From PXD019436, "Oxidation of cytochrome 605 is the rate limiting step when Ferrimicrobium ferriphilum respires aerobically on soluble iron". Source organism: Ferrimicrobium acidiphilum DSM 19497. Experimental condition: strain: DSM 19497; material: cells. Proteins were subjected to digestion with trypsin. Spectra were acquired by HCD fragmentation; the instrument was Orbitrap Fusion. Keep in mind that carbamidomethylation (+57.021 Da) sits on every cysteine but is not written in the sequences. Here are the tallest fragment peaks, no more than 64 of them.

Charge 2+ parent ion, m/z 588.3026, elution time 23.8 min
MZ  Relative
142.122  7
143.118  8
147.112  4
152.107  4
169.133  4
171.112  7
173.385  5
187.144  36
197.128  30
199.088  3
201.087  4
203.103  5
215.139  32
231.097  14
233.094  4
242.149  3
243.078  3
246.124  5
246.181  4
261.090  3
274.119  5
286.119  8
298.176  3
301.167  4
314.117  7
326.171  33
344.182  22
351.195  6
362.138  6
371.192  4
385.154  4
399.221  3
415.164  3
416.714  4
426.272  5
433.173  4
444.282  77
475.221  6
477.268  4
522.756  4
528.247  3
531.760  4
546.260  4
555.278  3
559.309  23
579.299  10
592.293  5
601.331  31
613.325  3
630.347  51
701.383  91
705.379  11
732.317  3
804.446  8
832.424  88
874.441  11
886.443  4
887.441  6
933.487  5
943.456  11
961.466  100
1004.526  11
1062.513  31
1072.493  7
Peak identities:
147.112	y1 +K
246.181	y2 +V
444.282	y4 +PT
559.309	y5 +D
630.347	y6 +A
701.383	y7 +A
351.195	y7²⁺
832.424	y8 +M
416.714	y8²⁺
961.466	y9 +E
1062.513	y10 +T
531.760	y10²⁺
215.139	b2 +LT
344.182	b3 +E
475.221	b4 +M
546.260	b5 +A
732.317	b7 +AD
426.272	y4-H2O
613.325	y6-NH3
943.456	y9-H2O
522.756	y10-H2O²⁺
197.128	b2-H2O
326.171	b3-H2O
528.247	b5-H2O
187.144	a2
579.299	precursor-H2O²⁺
203.103	TE-CO internal
231.097	TE internal
233.094	EM-CO internal
243.078	EM-H2O internal
261.090	EM internal
298.176	PTV internal
362.138	TEM internal
433.173	TEMA internal
Sequences that fit: {"LTEMAADPTVK": 0.99}
Mods: none
Chemical formula: C50H86N12O18S
Precursor mass error: +0.2 ppm
Share of listed intensity explained: 79%
Protein match: Putative enoyl-CoA hydratase echA8 (echA83, A0A0D8FVV3)
Location: 40-50
Taxon: Ferrimicrobium acidiphilum
Measured neutral mass: 1174.591 Da